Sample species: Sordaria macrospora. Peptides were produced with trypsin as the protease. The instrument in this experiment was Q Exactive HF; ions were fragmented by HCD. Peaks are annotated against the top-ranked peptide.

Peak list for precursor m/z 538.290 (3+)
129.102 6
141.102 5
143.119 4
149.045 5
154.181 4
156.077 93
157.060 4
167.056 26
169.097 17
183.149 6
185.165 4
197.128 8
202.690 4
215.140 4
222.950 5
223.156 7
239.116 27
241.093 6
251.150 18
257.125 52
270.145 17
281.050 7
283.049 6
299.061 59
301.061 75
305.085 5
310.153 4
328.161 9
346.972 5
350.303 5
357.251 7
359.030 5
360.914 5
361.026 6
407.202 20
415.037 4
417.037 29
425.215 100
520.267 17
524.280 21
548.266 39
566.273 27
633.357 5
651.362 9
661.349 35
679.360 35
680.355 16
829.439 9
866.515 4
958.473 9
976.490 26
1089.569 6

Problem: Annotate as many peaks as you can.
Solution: {"y_1 +H": 156.08, "y_2 +T": 257.13, "y_3 +A": 328.16, "y_4 +P": 425.22, "y_5 +V": 524.28, "b_4": 566.27, "b_5 +L": 679.36, "b_8 +PAE": 976.49, "b_9 +I": 1089.57, "y_2-H2O": 239.12, "y_3-H2O": 310.15, "y_4-H2O": 407.20, "b_4-H2O": 548.27, "b_5-H2O": 661.35, "b_7-H2O": 829.44, "b_8-H2O": 958.47, "a_5": 651.36, "internal-PA-CO": 141.10, "internal-PA": 169.10, "internal-VP": 197.13, "internal-LH-CO": 223.16, "internal-LH": 251.15, "internal-PAT": 270.15}

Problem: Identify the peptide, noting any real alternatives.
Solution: EWLHLPAEIVPATH
Est. probability: 99%
Not ruled out: none close

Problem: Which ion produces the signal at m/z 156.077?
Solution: The peak at m/z 156.077 is assigned to y_1, which represents the last residue (H), charge 1+.

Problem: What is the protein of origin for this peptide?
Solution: Plectin/eS10 N-terminal domain-containing protein (SMACR_06733, A0A8S8ZTD6), residues 120 to 133.

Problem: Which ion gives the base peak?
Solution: The ion y_4 gives the peak at m/z 425.215; it corresponds to the last 4 residues (PATH), charge 1+.

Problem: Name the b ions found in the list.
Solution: b4, b5, b8 and b9.